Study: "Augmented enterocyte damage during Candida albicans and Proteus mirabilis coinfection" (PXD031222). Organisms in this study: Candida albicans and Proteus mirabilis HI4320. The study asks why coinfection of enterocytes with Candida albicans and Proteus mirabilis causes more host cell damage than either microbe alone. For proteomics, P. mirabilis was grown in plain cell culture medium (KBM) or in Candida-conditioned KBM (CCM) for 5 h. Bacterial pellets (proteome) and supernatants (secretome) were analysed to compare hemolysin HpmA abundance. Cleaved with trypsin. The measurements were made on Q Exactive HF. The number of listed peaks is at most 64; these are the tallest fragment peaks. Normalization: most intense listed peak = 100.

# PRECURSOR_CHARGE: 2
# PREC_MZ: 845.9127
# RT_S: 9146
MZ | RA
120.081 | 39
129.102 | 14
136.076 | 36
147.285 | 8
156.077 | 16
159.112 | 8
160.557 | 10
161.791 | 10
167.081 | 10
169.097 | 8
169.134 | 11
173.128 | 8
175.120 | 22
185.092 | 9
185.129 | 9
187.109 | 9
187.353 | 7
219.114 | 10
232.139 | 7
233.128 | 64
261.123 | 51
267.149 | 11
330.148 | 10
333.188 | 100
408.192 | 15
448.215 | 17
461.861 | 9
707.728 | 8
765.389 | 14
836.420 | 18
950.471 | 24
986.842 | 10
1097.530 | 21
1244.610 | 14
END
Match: VSPYFFNAGLFN[Deamidated]TGR (confidence 0.99)
Modified residues: deamidation on N12
Chemical formula: C80H111N19O22
Calculated mass: 1689.8151 Da
Explained intensity: 76%
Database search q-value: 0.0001
Protein's organism: Proteus mirabilis
Order taken from the database: V1-S2, P3-Y4, G9-F11
Fragment annotation:
- 333.188: y3
- 233.128: int. PY-CO
- 261.123: int. PY
- 120.081: imm F
- 136.076: imm Y
- 950.471: y9
- 175.120: y1
- 1097.530: y10
- 836.420: y8
- 448.215: y4
- 408.192: int. PYF
- 1244.610: y11
- 765.389: y7
- 167.081: int. SP-H2O
- 187.109: b2
- 185.092: int. SP
- 159.112: a2
- 169.097: b2-H2O
- 232.139: y2